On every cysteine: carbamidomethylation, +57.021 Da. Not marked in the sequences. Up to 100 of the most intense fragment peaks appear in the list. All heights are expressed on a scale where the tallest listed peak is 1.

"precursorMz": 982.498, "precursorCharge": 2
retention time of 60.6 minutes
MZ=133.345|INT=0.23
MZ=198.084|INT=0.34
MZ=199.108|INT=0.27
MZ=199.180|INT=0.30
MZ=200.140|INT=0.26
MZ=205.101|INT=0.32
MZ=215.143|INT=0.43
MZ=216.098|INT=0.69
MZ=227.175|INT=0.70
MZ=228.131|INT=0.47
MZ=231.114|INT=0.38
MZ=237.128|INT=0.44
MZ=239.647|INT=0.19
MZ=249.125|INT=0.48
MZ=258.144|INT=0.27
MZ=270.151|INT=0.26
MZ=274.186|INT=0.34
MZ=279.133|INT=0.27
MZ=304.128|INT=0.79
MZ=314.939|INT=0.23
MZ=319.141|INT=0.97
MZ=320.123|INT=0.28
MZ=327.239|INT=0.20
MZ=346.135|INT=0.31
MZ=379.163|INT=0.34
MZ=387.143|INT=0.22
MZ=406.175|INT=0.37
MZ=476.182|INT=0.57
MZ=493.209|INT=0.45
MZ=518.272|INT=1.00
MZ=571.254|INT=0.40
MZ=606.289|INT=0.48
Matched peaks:
274.186,y2+
518.272,y4+
379.163,b4+
493.209,b5+
606.289,b6+
304.128,b3-H2O+
476.182,b5-NH3+
319.141,internal-FGN
406.175,internal-SFGN
Match: SSFGNLSSPTAILGNPM(ox)VR
Certainty: unlikely, 35%
Runners-up: SSFGNLSSPTAILGNP(ox)MVR (unlikely, 5%)
The peaks do not settle the modification site.
Precursor neutral mass: 1962.981 Da

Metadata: Sample details: extract: tryptic peptide digest. Peptides were generated by digestion with trypsin. Recorded on timsTOF HT.